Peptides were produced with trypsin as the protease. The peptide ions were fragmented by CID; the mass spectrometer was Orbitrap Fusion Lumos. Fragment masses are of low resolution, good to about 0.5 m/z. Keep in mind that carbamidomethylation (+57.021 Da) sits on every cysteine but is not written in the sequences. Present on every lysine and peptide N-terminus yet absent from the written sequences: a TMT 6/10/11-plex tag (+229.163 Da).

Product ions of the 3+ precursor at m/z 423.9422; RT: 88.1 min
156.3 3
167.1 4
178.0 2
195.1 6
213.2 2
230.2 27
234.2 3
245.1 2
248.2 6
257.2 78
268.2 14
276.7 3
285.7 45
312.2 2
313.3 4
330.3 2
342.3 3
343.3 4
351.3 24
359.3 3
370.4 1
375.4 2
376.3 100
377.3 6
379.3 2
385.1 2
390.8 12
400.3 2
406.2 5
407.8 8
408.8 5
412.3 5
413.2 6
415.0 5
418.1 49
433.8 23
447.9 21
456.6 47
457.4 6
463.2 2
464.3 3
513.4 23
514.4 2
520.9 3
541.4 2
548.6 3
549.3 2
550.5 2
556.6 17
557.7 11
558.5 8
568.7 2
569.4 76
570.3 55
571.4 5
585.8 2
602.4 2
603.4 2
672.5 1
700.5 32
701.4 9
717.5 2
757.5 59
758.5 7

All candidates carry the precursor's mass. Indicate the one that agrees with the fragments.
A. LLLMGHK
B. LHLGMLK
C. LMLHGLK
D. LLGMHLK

Candidate A, LLLMGHK.

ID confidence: 99%
Peak identities:
376.3: y1
513.4: y2
257.2: y2(2+)
407.8: y5(2+)
464.3: y6(2+)
343.3: b1
569.4: b3
700.5: b4
757.5: b5
447.9: b6(2+)
418.1: precursor-H2O(3+)
377.3: y1 isotope
514.4: y2 isotope
758.5: b5 isotope